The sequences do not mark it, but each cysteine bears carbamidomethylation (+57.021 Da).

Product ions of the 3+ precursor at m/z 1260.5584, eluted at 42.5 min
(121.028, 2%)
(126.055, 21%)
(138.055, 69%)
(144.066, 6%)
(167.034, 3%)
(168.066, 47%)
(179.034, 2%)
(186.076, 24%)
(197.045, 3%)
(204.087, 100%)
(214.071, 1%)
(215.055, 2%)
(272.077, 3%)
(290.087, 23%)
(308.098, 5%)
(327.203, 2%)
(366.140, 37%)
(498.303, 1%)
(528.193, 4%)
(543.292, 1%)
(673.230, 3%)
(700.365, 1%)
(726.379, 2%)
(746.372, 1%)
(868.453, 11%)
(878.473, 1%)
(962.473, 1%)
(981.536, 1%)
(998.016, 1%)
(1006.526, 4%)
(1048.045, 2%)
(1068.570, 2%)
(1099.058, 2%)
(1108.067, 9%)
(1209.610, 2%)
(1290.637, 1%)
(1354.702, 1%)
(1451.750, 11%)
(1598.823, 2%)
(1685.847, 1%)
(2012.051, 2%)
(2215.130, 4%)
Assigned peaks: 498.303 is y4, 700.365 is y6 +SD, 868.453 is y8 +PA, 981.536 is y9 +L, 1068.570 is y10 +S, 1354.702 is y13 +SAQ, 1451.750 is y14 +P, 726.379 is y14 2+, 1598.823 is y15 +F, 1685.847 is y16 +S, 327.203 is b3 +VNL, 543.292 is b5-H2O, 138.055 is HexNAc fragment oxonium, 144.066 is HexNAc fragment oxonium, 168.066 is HexNAc-2H2O oxonium, 186.076 is HexNAc-H2O oxonium, 204.087 is HexNAc oxonium, 290.087 is NeuGc-H2O oxonium, 308.098 is NeuGc oxonium, 366.140 is HexHexNAc oxonium, 528.193 is Hex2HexNAc oxonium, 1006.526 is Y0 2+, 1108.067 is Y1 2+, 1209.610 is Y2 2+, 1290.637 is Y3 2+, 2012.051 is Y0, 2215.130 is Y1
Best hit: VN(HexNAc4Hex4NeuGc1)LSFPSAQSLPASDTHLK - strong
Chemical formula: C156H251N29O78; Intensity explained: 88%; Bond coverage: 9 of 18; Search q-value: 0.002; Neutral mass: 3778.653 Da

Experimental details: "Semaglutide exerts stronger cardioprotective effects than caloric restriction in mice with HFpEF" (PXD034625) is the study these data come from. The sample derives from Mus musculus. Aged female mice were fed a high-fat diet with angiotensin II infusion to model HFpEF, then treated with semaglutide, vehicle or pair feeding, and compared with chow controls. Left ventricle and plasma proteomes were measured. Conditions of this sample: material: blood plasma. Digestion: trypsin. Ions fragmented via HCD.